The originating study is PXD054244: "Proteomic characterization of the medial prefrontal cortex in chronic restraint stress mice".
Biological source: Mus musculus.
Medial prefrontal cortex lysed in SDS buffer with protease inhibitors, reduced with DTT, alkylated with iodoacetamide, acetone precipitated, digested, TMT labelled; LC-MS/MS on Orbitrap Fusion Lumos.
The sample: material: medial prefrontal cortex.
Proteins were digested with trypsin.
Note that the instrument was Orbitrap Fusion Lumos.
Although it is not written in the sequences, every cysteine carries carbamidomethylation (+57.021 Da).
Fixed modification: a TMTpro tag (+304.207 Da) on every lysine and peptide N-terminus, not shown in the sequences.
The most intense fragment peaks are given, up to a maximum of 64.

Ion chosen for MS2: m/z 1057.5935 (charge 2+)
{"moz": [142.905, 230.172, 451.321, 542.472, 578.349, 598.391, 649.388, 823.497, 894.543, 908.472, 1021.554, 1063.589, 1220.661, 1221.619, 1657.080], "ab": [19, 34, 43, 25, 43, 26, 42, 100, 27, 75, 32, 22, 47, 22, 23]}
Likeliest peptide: TTAASGDLAQAPGAFK 99%
PTMs: only the fixed ones | Cleavages seen: 8 of 15 | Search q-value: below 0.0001 | From protein: Microtubule-associated protein 2 (Map2, P20357) | Observed mass: 2113.172 Da | Order taken from the database: T1-A3, S5-D7, A9-Q10, P12-A14
Ion assignments:
ion	m/z
y1	451.321
b3	578.349
y2	598.391
b4	649.388
y5	823.497
y6	894.543
b7	908.472
b8	1021.554
b10	1220.661